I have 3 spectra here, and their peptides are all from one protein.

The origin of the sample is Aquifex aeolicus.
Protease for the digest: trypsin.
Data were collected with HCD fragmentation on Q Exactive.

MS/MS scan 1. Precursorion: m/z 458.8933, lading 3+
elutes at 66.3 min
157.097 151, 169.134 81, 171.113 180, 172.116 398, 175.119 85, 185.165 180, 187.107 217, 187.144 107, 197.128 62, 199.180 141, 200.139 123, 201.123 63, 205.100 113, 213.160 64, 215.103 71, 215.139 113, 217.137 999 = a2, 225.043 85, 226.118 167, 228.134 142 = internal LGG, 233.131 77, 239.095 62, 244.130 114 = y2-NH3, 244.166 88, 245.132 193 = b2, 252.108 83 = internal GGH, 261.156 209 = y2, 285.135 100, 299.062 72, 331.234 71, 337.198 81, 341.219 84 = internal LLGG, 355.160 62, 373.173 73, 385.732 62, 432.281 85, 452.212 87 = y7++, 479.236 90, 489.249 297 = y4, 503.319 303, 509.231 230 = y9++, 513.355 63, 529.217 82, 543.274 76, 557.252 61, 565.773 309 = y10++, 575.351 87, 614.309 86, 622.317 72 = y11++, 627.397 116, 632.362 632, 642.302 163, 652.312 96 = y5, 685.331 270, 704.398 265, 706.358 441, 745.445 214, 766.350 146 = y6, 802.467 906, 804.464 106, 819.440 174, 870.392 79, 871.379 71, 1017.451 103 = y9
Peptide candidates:
#1 MLLGGHNYPMNK 0.99
Apparently also in the isolation window: LGIEATAIK [z=2] - 171.113: b2, 331.234: y3, 432.281: y4, 503.319: y5, 632.362: y6, 745.445: y7, 802.467: y8

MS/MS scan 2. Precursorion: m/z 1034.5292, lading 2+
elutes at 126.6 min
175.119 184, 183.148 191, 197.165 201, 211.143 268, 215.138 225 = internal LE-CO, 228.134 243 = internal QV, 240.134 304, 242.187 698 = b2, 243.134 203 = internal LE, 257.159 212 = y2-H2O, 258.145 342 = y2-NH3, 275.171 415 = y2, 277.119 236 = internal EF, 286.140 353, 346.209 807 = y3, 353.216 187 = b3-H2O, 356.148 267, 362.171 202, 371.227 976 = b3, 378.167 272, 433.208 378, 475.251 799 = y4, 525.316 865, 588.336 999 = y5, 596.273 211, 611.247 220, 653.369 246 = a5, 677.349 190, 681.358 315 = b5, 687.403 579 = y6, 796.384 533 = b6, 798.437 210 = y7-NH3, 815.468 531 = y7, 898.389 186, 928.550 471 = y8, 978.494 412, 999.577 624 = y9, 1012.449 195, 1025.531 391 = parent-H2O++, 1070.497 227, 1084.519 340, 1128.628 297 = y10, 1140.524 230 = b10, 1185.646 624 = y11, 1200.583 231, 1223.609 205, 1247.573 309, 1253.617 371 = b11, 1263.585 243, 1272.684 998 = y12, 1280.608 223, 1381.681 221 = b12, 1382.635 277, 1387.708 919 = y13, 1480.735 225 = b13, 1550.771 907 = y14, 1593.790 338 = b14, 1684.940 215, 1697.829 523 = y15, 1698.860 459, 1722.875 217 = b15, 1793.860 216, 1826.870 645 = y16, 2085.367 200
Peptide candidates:
#1 LKEFYDSGEALQVLEAQK 0.99

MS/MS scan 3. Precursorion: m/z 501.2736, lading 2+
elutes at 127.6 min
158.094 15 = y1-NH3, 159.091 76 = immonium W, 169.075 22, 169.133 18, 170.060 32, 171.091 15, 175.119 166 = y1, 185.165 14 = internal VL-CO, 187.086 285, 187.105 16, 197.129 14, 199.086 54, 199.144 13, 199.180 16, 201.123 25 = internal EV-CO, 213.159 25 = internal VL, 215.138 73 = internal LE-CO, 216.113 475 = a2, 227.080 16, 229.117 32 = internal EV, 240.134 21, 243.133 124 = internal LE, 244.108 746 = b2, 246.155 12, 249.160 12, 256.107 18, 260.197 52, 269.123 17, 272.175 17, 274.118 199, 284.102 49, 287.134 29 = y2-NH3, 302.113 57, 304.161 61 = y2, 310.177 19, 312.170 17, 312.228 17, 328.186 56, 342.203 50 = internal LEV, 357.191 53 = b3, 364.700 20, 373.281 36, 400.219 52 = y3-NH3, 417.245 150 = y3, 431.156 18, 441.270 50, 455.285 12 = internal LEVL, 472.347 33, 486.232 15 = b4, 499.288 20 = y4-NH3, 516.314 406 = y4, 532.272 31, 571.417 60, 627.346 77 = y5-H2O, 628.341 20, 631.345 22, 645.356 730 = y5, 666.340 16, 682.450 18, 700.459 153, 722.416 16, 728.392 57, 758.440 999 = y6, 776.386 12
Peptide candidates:
#1 GWLEVLER 0.99

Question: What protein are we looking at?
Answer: Beta lactamase (cphA2, O67103).

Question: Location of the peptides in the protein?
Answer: LKEFYDSGEALQVLEAQK (121-138), GWLEVLER (217-224), MLLGGHNYPMNK (232-243).

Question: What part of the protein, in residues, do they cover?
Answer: Coverage by residue: 38 of 307 (12%).